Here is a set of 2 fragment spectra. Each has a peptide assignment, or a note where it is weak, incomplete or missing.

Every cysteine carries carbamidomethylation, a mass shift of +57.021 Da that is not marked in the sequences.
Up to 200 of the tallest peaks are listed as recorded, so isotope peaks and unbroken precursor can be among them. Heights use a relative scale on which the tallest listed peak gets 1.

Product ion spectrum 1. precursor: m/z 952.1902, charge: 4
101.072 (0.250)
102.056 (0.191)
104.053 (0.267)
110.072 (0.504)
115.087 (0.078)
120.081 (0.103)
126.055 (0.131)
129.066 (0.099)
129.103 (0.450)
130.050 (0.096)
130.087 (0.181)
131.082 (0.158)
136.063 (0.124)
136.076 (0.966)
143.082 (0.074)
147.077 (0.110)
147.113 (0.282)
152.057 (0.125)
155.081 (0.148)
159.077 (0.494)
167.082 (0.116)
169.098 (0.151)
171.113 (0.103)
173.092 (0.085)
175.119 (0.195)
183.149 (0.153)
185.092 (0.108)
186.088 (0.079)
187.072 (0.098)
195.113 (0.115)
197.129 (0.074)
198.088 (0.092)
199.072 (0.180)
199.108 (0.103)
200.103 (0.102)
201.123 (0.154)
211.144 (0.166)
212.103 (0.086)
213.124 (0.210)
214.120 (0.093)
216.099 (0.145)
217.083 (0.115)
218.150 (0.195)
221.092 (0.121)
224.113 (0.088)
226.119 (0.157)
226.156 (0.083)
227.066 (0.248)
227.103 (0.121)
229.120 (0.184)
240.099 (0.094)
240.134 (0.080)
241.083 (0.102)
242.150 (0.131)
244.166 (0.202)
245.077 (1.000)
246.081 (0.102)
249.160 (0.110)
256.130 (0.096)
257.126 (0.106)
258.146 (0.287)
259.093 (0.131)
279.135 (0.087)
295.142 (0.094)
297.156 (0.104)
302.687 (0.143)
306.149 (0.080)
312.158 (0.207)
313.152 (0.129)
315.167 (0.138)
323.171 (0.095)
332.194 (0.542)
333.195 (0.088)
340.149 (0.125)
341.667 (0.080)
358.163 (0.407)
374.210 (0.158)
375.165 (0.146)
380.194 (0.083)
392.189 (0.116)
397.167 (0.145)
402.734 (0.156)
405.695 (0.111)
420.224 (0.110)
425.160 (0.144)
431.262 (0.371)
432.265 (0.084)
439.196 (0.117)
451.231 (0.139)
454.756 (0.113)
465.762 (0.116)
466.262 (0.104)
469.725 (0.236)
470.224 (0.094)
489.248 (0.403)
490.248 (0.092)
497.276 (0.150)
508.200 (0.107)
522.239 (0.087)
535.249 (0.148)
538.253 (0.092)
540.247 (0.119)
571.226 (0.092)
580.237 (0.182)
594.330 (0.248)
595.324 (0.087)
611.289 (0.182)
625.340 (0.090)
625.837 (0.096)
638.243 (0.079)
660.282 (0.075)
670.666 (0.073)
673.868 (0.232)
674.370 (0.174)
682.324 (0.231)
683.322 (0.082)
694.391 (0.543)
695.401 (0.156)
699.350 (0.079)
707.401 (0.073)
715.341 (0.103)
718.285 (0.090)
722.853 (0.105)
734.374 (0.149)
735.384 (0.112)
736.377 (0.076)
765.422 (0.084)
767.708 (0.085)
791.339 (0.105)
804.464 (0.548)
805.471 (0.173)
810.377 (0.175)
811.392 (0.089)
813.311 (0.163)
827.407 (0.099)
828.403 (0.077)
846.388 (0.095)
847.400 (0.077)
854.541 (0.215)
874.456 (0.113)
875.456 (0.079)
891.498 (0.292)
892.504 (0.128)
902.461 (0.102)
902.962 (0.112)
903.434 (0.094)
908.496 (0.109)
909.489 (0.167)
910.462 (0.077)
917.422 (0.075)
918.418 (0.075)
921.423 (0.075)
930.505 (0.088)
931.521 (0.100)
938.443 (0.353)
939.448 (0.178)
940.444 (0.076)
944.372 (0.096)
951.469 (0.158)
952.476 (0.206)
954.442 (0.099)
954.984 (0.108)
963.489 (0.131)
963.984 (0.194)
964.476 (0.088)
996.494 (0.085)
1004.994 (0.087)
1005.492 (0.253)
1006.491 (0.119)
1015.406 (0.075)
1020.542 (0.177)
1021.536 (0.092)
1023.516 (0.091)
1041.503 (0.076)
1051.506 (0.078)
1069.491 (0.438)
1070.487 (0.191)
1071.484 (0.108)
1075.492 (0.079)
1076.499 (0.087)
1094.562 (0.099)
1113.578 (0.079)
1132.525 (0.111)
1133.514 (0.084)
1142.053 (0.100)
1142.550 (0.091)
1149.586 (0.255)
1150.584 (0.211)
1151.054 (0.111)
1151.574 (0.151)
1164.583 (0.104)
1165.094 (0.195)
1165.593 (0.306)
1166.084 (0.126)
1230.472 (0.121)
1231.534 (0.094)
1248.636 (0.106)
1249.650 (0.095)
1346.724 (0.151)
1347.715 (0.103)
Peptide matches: unknown

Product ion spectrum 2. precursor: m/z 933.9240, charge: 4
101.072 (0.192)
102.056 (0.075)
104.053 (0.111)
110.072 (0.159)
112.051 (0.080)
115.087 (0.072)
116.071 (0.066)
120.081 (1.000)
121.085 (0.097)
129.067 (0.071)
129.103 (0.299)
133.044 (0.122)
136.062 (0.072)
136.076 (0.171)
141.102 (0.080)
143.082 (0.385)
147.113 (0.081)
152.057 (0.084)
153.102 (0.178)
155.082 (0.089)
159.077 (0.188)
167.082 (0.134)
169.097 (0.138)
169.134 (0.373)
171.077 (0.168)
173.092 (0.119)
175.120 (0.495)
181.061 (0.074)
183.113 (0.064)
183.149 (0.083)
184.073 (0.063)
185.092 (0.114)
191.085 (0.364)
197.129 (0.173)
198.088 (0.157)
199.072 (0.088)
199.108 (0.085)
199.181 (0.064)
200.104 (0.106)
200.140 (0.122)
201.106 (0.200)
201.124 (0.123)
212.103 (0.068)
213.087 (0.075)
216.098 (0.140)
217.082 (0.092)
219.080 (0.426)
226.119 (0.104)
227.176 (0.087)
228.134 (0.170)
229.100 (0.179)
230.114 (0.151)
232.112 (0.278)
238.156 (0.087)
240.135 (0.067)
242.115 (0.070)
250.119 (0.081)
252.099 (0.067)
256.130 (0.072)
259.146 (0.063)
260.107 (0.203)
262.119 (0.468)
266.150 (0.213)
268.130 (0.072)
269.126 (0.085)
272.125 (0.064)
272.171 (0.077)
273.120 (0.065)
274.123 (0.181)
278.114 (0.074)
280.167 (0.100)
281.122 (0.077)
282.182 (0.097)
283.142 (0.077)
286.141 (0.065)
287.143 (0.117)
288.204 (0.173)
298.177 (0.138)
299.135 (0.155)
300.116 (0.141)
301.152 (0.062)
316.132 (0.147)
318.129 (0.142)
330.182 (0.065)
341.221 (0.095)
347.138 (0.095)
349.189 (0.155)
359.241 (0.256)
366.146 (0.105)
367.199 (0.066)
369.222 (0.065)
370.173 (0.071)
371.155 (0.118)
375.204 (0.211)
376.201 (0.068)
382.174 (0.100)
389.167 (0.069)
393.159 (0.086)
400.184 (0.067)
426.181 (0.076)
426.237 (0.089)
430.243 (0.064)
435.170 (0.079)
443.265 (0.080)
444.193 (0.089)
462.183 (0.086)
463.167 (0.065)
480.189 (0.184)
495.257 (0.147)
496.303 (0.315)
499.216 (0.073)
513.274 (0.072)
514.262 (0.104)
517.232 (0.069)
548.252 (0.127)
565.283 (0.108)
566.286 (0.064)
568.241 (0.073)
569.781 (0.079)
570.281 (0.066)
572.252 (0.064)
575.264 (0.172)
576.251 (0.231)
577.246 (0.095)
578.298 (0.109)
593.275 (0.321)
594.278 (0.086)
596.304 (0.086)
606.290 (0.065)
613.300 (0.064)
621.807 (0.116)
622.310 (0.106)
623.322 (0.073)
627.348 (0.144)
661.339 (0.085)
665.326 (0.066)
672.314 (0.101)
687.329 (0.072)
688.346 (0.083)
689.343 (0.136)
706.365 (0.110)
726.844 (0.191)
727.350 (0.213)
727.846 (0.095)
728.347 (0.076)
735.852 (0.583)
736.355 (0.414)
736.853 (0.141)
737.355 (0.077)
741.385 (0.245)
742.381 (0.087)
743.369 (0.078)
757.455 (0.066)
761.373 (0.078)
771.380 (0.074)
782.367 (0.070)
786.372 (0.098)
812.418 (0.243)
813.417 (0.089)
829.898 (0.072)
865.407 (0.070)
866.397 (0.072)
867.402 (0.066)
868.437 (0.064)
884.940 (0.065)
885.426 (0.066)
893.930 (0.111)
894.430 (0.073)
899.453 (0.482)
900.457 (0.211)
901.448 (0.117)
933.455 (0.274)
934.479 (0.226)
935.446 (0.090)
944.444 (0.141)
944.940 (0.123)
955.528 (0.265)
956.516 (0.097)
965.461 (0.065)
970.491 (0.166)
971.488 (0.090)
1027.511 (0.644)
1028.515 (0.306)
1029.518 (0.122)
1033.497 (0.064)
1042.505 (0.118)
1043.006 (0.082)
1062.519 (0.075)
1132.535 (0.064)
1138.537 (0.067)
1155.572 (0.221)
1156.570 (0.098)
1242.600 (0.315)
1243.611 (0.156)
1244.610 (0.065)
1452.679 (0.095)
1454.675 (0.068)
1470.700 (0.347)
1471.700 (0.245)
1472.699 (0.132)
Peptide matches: unknown

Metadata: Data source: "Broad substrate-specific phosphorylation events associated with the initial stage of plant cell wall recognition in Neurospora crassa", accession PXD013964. Source species: Neurospora crassa. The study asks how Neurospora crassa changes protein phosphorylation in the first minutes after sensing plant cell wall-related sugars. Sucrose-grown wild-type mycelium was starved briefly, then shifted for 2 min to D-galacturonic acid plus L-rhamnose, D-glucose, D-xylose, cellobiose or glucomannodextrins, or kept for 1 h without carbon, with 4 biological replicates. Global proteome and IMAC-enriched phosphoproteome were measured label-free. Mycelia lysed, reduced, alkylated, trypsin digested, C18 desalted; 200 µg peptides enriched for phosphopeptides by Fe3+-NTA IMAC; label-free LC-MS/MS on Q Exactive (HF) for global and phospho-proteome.